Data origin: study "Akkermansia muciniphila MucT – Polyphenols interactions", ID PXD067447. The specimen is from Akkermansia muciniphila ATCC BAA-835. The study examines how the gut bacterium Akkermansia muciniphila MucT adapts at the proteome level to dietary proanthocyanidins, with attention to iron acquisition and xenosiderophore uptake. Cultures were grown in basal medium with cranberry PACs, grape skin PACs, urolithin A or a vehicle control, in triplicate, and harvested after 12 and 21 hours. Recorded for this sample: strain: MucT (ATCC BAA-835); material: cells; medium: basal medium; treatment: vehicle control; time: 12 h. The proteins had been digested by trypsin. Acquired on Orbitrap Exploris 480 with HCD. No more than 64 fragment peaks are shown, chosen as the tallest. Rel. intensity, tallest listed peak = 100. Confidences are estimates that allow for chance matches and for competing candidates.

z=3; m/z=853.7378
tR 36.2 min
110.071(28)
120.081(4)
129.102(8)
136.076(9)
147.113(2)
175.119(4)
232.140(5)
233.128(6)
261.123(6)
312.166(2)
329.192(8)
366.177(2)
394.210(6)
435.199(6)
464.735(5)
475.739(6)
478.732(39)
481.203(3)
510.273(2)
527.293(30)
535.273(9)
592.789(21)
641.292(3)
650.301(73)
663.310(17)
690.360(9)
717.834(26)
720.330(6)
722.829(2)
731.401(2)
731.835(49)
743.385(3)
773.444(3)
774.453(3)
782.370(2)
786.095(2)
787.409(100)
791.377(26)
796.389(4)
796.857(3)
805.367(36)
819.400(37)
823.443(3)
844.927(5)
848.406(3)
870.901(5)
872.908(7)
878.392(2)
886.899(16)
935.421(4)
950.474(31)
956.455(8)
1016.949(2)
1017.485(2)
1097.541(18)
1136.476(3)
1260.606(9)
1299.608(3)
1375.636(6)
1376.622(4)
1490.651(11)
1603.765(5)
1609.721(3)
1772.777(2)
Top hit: RYDIDGVHLDDYFYPYPTPGR
Confidence in the match: 0.99
Chemical formula: C119H163N29O35
Protein match: Fibronectin type-III domain-containing protein (Amuc_1593, B2ULM6)
Residues: 190-210
Species: Akkermansia muciniphila
Assigned peaks: immonium H = 110.071, immonium F = 120.081, immonium Y = 136.076, y1 = 175.119, y2 = 232.140, internal YP-CO = 233.128, internal YP = 261.123, y3-NH3 = 312.166, y3 = 329.192, internal HLD = 366.177, y7(2+) = 394.210, b3 = 435.199, y8(2+) = 475.739, b8(2+) = 478.732, internal HLDD = 481.203, y5-NH3 = 510.273, y5 = 527.293, b9(2+) = 535.273, b10(2+) = 592.789, b11-H2O(2+) = 641.292, b11(2+) = 650.301, b5 = 663.310, y6 = 690.360, b6 = 720.330, b12-H2O(2+) = 722.829, b12(2+) = 731.835, y7 = 787.409, b13-NH3(2+) = 796.857, b13(2+) = 805.367, b7 = 819.400, y14(2+) = 870.901, b14-NH3(2+) = 878.392, b14(2+) = 886.899, b15(2+) = 935.421, y8 = 950.474, b8 = 956.455, b16(2+) = 1016.949, y9 = 1097.541, y10 = 1260.606, b11 = 1299.608, y11 = 1375.636, y12 = 1490.651, b13 = 1609.721, b14 = 1772.777